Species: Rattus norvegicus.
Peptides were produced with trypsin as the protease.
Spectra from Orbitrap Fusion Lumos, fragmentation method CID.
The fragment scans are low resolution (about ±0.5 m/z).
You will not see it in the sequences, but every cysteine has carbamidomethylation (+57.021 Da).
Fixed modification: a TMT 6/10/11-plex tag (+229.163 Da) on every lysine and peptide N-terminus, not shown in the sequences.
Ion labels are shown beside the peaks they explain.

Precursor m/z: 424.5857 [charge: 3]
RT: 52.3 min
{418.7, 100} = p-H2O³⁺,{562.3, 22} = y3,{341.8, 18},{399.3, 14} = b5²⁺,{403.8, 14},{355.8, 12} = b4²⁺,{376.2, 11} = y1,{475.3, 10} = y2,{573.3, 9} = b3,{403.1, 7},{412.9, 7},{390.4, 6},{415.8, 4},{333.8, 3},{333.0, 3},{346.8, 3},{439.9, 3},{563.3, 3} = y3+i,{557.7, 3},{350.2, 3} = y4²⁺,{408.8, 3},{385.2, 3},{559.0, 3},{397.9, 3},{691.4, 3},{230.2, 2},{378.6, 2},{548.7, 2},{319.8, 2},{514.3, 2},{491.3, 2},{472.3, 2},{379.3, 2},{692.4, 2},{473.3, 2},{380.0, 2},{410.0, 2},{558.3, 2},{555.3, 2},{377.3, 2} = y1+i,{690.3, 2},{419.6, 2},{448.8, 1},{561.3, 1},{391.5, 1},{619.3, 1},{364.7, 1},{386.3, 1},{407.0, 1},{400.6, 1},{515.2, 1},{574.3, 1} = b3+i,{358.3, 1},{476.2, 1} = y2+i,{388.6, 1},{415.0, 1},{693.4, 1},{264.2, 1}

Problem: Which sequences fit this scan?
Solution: QNTHSVK
Confidence in the match: 99%
Alternatives: none